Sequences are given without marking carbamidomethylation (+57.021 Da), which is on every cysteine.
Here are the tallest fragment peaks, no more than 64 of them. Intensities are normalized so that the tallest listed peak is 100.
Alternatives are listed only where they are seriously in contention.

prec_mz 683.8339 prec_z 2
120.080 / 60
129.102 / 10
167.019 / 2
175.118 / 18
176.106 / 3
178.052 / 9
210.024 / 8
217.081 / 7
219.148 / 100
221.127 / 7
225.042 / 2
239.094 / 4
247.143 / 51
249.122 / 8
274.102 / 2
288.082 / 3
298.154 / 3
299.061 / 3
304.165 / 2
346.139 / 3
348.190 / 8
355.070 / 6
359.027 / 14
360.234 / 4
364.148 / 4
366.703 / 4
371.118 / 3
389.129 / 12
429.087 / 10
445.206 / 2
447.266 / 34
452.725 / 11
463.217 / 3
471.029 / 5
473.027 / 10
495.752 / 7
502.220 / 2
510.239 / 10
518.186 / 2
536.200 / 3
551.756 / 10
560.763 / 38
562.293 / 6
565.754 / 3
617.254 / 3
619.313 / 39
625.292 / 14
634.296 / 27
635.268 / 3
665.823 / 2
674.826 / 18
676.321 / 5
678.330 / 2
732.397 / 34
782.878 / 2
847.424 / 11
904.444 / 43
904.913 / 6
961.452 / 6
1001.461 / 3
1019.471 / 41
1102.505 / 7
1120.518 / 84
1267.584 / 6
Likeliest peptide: VFTDGDLGDSGKR (99%)
PTMs: none | Theoretical neutral mass: 1365.6525 Da | Error: +0.6 ppm | Explained intensity: 85% | Bonds covered: 11 of 12 | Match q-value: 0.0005
Peak identities:
y1	175.118
y3	360.234
y4	447.266
y5	562.293
y6	619.313
y7	732.397
y7 2+	366.703
y8	847.424
y9	904.444
y9 2+	452.725
y10	1019.471
y10 2+	510.239
y11	1120.518
y11 2+	560.763
y12	1267.584
y12 2+	634.296
b2	247.143
b3	348.190
b4	463.217
b6	635.268
y10-H2O	1001.461
y11-H2O	1102.505
y11-H2O 2+	551.756
y12-H2O 2+	625.292
b4-H2O	445.206
b6-H2O	617.254
a2	219.148
precursor-H2O 2+	674.826
int TD	217.081
int FT-CO	221.127
int FT	249.122
int TDG	274.102
int DGD	288.082
int FTD-H2O	346.139
int FTD	364.148
int TDGD	389.129
F immonium	120.080

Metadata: The study covers Homo sapiens and Mus musculus. The digestion used trypsin. Instrument: Q Exactive.